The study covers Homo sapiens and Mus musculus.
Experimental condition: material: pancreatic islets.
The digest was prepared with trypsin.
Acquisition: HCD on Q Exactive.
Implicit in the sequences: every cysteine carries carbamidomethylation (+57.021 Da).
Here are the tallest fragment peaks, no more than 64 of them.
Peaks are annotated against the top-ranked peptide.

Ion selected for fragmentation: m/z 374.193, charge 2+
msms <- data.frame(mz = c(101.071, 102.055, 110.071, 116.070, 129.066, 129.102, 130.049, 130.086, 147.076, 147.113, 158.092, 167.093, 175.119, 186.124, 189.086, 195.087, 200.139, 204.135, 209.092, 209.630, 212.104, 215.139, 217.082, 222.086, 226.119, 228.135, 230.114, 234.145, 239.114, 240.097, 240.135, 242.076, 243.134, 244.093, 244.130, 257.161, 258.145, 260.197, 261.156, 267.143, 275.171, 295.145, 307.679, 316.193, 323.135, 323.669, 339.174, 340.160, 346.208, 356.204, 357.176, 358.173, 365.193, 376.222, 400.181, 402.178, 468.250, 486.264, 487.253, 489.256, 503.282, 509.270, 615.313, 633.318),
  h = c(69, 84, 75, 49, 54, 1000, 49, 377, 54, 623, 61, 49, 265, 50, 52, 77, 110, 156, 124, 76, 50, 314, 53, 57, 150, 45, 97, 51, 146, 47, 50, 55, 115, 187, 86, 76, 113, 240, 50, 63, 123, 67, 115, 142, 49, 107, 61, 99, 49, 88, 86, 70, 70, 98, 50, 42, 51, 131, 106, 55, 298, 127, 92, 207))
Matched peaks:
y1 +K	147.11
y2 +G	204.14
y3 +A	275.17
y4 +A	346.21
y5 +Y	509.27
y6^2 +H	323.67
b2 +TH	239.11
b3 +Y	402.18
y1-H2O	129.10
y1-NH3	130.09
y2-H2O	186.12
y3-H2O	257.16
y3-NH3	258.15
immonium H	110.07
Best candidate: THYAAGK
Confidence: 0.99
Formula: C33H50N10O10
Theoretical neutral mass: 746.3711 Da
Share of listed intensity explained: 39%
Cleavages seen: 6 of 6
Species: Homo sapiens
Order not shown by the fragments: none